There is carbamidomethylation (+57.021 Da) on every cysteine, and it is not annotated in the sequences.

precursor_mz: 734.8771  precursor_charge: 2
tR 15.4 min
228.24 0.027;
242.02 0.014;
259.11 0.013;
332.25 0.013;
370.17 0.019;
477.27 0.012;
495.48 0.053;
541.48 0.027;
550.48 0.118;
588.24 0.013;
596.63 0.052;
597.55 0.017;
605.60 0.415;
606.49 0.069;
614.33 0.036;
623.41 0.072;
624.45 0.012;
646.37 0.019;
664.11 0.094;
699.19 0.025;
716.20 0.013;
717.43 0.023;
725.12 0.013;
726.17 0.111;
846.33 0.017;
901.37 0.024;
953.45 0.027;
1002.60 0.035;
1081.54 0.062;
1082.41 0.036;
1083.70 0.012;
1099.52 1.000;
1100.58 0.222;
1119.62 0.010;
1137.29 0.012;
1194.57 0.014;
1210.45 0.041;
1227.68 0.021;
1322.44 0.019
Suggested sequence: AAVQPTYDKYGQK (0.99)
Mods: none; Intensity explained: 85%; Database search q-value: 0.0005; Source protein: 2,3-diketo-L-gulonate-binding periplasmic protein YiaO (yiaO_2, A0A136WDZ7); Protein positions: 316-328; Species: Anaerotignum neopropionicum; Precursor neutral mass: 1467.740 Da
Annotated peaks:
  332.25 y3
  495.48 y4
  541.48 y9-H2O(2+)
  550.48 y9(2+) or b6-H2O
  605.60 y10-H2O(2+) or y5-H2O
  614.33 y10(2+)
  623.41 y5
  624.45 y5 isotope
  664.11 y11(2+)
  726.17 precursor-H2O(2+)
  901.37 y7
  1002.60 y8
  1081.54 y9-H2O
  1082.41 y9-H2O isotope
  1099.52 y9
  1100.58 y9 isotope
  1194.57 b11
  1210.45 y10-NH3
  1227.68 y10

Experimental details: Species listed for the study: Acetobacterium wieringae and Anaerotignum neopropionicum DSM 3847. Cell pellets lysed in SDS buffer with sonication; 60 µg protein run shortly on SDS-PAGE, lane cut into four slices, reduced, alkylated, in-gel trypsin digested, C18 cleanup; nanoLC C18 reversed phase, LTQ-Orbitrap XL positive mode, data-dependent CID MS/MS, label-free quantitation. The sample: strain: Acetobacterium wieringae strain JM + Anaerotignum neopropionicum DSM 3847; material: cell pellet; treatment: carbon monoxide with 20 mM acetate; medium: basal medium with 1 mM formate, 0.1 g/L yeast extract, 20 mM acetate, CO/N2/CO2 (50:30:20) headspace; time: day 15; extract: SDS lysate, in-gel trypsin digest; fraction: gel slice 3. The enzyme used for digestion was trypsin. Fragmentation = CID. Fragment masses are of low resolution, good to about 0.5 m/z.